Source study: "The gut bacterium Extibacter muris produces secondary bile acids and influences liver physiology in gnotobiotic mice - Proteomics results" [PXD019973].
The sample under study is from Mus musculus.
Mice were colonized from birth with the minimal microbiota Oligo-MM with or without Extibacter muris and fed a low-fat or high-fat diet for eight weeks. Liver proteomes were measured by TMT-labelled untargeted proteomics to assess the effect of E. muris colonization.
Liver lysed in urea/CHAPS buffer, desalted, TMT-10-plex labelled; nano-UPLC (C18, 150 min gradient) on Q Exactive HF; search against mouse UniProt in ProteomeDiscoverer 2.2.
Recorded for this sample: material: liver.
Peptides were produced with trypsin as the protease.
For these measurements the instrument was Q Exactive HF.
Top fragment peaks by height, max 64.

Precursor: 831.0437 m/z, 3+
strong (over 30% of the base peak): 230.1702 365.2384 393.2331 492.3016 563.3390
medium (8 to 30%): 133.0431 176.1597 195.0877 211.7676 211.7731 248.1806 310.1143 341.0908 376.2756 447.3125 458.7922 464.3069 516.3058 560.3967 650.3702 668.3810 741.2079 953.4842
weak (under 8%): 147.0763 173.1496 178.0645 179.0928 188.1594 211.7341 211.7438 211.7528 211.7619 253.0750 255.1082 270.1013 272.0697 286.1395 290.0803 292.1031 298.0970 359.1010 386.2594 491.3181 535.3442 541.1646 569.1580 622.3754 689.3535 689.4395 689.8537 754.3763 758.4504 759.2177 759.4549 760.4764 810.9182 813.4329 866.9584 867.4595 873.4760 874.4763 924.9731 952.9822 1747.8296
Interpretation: EC(cam)C(cam)HGDLLEC(cam)ADDRAELAK(tmt)
Probability: 0.99
Modified residues: carbamidomethylation on C2, carbamidomethylation on C3, carbamidomethylation on C10 and a TMT 6/10/11-plex tag on K19
Precursor error: -1.9 ppm
Share of listed intensity explained: 34%
Backbone bonds with an ion: 11 of 18
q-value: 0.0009
Source protein: Albumin (Alb, P07724)
Residues: 268-286
Measured neutral mass: 2490.109 Da
Order not shown by the fragments: E1-C2, C3-H4, G5-D6, L7-E9, C10-D12
Peak assignments: 376.28: y1, 447.31: y2, 560.40: y3, 689.44: y4, 760.48: y5, 458.79: y6++, 516.31: y7++, 689.35: y10++, 866.96: y13++, 952.98: y15++, 290.08: b2, 759.22: b6, 272.07: b2-H2O, 569.16: b4-H2O, 741.21: b6-H2O, 133.04: C(cam) immonium, 230.17: intact tag, 689.85: y10++ M+1, 867.46: y13++ M+1, 953.48: y15++ M+1